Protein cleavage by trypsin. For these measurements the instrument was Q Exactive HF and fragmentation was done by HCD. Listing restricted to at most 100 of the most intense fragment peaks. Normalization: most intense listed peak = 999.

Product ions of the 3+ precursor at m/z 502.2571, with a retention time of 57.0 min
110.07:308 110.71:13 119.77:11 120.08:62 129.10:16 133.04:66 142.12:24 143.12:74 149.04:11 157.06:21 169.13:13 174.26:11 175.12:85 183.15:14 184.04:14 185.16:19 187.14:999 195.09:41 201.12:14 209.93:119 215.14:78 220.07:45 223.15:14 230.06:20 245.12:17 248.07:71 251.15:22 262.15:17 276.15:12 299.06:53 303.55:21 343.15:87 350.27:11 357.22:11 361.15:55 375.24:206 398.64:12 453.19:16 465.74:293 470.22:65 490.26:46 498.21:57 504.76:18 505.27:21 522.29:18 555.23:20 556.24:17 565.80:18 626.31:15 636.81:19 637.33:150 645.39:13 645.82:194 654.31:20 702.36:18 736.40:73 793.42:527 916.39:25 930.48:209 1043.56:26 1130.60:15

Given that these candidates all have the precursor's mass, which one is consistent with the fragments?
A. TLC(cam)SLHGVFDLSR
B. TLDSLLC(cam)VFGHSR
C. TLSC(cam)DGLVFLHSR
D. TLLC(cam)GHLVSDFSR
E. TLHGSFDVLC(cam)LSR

Candidate A, TLC(cam)SLHGVFDLSR.

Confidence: 99%
Peak assignments: 187.14 is a2, 793.42 is y7, 110.07 is H immonium, 465.74 is y8^2, 930.48 is y8, 375.24 is y3, 645.82 is y11^2, 637.33 is y5, 343.15 is internal-LC(cam)S-H2O, 175.12 is y1, 215.14 is b2, 736.40 is y6, 248.07 is internal-C(cam)S, 133.04 is C(cam) immonium, 120.08 is F immonium, 498.21 is internal-C(cam)SLH, 361.15 is internal-LC(cam)S, 490.26 is y4, 220.07 is internal-C(cam)S-CO, 195.09 is internal-HG, 1043.56 is y9, 251.15 is internal-LH, 230.06 is internal-C(cam)S-H2O, 636.81 is y11-H2O^2, 702.36 is y12^2, 565.80 is y10^2, 522.29 is y9^2, 262.15 is y2, 245.12 is y2-NH3, 1130.60 is y10, 357.22 is y3-H2O